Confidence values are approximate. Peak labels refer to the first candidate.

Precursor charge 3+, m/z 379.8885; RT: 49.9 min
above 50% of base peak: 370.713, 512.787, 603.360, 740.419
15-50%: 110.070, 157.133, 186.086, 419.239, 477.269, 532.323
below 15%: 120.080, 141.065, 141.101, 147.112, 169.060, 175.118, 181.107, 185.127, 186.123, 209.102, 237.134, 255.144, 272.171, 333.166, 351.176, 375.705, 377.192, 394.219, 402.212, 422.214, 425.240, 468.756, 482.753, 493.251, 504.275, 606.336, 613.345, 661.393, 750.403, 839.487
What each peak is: 175.118 = y1 +R; 272.171 = y2 +P; 419.239 = y3 +F; 532.323 = y4 +L; 603.360 = y5 +A; 740.419 = y6 +H; 370.713 = y6(2+); 839.487 = y7 +V; 477.269 = y8(2+) +N; 512.787 = y9(2+) +A; 185.127 = b2 +LA; 606.336 = b6; 255.144 = y2-NH3; 402.212 = y3-NH3; 468.756 = y8-NH3(2+); 504.275 = y9-NH3(2+); 157.133 = a2; 181.107 = int HA-CO; 186.086 = int AN; 209.102 = int HA; 237.134 = int VH; 351.176 = int NVH; 422.214 = int ANVH; 110.070 = imm(H); 120.080 = imm(F)
Interpretation: LANVHALFPR
Assignment confidence: very high, 99%
Runners-up: n/a
PTMs: none | Intensity explained: 86% | Backbone bonds with an ion: 9 of 9

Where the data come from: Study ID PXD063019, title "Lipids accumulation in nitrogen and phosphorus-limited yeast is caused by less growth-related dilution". The study covers Yarrowia lipolytica and Rhodotorula toruloides. The sample: strain: IFO0880; material: cells; method: label-free data-dependent acquisition, Orbitrap Fusion Lumos. Enzyme used for proteolysis: trypsin. Fragmentation type: HCD.